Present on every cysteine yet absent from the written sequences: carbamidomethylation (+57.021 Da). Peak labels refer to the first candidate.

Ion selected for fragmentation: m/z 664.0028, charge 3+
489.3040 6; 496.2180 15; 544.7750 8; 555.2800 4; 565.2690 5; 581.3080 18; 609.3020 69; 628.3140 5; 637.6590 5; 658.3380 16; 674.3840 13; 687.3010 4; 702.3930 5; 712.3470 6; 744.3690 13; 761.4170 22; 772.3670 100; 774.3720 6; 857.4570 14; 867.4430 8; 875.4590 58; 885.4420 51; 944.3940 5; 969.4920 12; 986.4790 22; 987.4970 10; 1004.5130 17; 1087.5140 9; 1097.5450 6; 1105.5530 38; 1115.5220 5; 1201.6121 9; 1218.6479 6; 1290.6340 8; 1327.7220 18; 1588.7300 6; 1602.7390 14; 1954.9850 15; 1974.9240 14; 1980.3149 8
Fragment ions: 489.3040 is y4; 674.3840 is y6; 761.4170 is y7; 875.4590 is y8; 1004.5130 is y9; 1105.5530 is y10; 1218.6479 is y11; 496.2180 is b5; 609.3020 is b6; 772.3670 is b7; 885.4420 is b8; 986.4790 is b9; 1115.5220 is b10; 1602.7390 is b15; 857.4570 is y8-H2O; 544.7750 is y10-NH3++; 1201.6121 is y11-NH3; 867.4430 is b8-H2O; 1097.5450 is b10-H2O; 581.3080 is a6; 744.3690 is a7; 658.3380 is p-NH3+++
Assignment: HASEALYLTENSGQTLQK (confidence 99%)
Modified residues: none
Error: +3.1 ppm
Intensity explained: 78%
Bonds covered: 10 of 17
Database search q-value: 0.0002
Measured neutral mass: 1988.987 Da
Order taken from the database: H1-A5, G13-Q14, L16-K18

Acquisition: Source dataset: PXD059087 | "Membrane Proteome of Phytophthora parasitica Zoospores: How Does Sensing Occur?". The sample analysed here came from Phytophthora nicotianae. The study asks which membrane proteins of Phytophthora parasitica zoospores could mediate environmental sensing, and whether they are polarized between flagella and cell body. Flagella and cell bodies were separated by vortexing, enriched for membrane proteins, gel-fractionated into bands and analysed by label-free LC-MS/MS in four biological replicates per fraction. The sample: material: zoospore flagella membrane fraction; time: zoospore stage; medium: V8 liquid medium, then 2% water agar for 7 days, zoospores released in water; extract: membrane-enriched (Mem-PER), SDS-PAGE gel band in-gel tryptic digest. Cleavage enzyme: trypsin. Instrument = timsTOF Pro.